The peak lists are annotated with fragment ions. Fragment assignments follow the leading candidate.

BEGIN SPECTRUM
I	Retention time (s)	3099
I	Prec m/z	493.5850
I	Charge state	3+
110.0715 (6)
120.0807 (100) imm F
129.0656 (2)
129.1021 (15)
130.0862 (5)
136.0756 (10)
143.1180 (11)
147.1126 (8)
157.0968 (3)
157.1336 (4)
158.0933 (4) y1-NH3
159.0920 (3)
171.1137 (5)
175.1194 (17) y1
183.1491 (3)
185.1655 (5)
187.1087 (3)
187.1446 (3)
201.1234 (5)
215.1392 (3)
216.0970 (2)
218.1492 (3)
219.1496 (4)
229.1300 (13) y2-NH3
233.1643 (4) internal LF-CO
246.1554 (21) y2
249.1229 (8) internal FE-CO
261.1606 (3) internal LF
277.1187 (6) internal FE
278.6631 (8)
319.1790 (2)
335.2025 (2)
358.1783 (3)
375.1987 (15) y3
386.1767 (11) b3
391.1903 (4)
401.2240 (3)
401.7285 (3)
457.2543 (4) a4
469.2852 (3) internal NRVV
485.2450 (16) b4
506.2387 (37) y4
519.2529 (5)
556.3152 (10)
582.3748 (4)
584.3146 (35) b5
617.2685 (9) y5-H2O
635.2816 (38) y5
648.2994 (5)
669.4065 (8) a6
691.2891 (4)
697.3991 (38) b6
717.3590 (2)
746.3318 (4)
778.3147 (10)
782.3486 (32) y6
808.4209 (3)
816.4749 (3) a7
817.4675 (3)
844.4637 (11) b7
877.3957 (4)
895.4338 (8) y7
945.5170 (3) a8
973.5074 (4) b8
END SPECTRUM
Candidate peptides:
1. DNRVVLFEMEAR, probability 99%
PTMs: none
Theoretical neutral mass: 1477.7347 Da
Precursor error: -1.1 ppm
Matched intensity: 72%
Bonds covered: 9 of 11
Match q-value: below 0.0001
Observed mass: 1477.733 Da
Stretches of unproven order: D1-R3

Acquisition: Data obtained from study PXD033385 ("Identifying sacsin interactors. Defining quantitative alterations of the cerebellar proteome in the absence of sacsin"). Species listed for the study: Homo sapiens and Mus musculus. Proteolytic enzyme: trypsin. Peptides were fragmented with HCD.